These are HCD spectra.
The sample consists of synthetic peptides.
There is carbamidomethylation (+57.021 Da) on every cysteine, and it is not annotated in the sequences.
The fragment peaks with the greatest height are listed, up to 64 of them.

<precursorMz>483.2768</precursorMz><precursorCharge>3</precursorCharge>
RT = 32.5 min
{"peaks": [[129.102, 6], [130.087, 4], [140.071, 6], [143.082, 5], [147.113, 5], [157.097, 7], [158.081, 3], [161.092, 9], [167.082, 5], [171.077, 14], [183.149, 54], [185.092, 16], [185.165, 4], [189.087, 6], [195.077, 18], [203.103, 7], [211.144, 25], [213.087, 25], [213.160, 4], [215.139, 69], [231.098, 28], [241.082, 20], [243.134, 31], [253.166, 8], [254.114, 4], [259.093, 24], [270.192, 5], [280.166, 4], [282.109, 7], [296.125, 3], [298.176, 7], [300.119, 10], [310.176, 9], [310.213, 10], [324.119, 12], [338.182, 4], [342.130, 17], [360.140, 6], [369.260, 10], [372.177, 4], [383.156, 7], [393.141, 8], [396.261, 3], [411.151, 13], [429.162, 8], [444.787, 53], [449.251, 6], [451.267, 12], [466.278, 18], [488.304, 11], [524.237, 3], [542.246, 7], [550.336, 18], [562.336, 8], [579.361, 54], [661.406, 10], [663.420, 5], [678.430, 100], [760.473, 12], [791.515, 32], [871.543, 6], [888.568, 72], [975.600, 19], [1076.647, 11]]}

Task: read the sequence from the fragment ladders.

The neutral mass is 1446.809 Da for the 3+ precursor at m/z 483.2768.

Beginning at water plus a proton (19.018), read the y ions from the C-terminus:
y1 147.113: +128.095 = K
y2 310.176: +163.063 = Y
y3 466.278: +156.102 = R
y4 579.361: +113.083 = L/I
y5 678.430: +99.069 = V
y6 791.515: +113.085 = L/I
y7 888.568: +97.053 = P
y8 975.600: +87.032 = S
y9 1076.647: +101.047 = T
Subtracting the last y ion from MH+: 371.17 = an unresolved gap

b series, read from the N-terminus, beginning at a proton (1.007):
b2 243.134: +242.127 = tentatively E + L/I, or K + N, order unknown
b3 372.177: +129.043 = E

The steps fix [242.127 Da]ETSPLVLRYK, where a mass stands for residues that they leave open. Read L as L or I.

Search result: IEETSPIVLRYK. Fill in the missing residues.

IE accounts for the 242.127 gap (calc. 242.127).
The peptide's calculated mass is 1446.808 Da.

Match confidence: very strong
Identified fragments: 678.430 -> y5 | 888.568 -> y7 | 215.139 -> a2 | 579.361 -> y4 | 183.149 -> internal PI-CO | 444.787 -> y7^2 | 791.515 -> y6 | 243.134 -> b2 | 231.098 -> internal ET | 211.144 -> internal PI | 213.087 -> internal ET-H2O | 259.093 -> internal EE | 241.082 -> internal EE-H2O | 975.600 -> y8 | 466.278 -> y3 | 342.130 -> internal EET-H2O | 185.092 -> internal SP | 171.077 -> internal TS-H2O | 1076.647 -> y9 | 488.304 -> y8^2 | 310.213 -> internal PIV | 369.260 -> internal VLR | 661.406 -> y5-NH3 | 161.092 -> internal TS-CO | 310.176 -> y2 | 562.336 -> y4-NH3 | 157.097 -> internal SP-CO | 298.176 -> internal SPI | 542.246 -> b5-H2O | 203.103 -> internal ET-CO | 871.543 -> y7-NH3 | 449.251 -> y3-NH3 | 129.102 -> y1-H2O | 360.140 -> internal EET | 189.087 -> internal TS | 147.113 -> y1 | 167.082 -> internal SP-H2O | 270.192 -> internal LR | 372.177 -> b3 | 130.087 -> y1-NH3 | 213.160 -> internal IV | 185.165 -> internal IV-CO | 280.166 -> internal SPI-H2O | 396.261 -> y6^2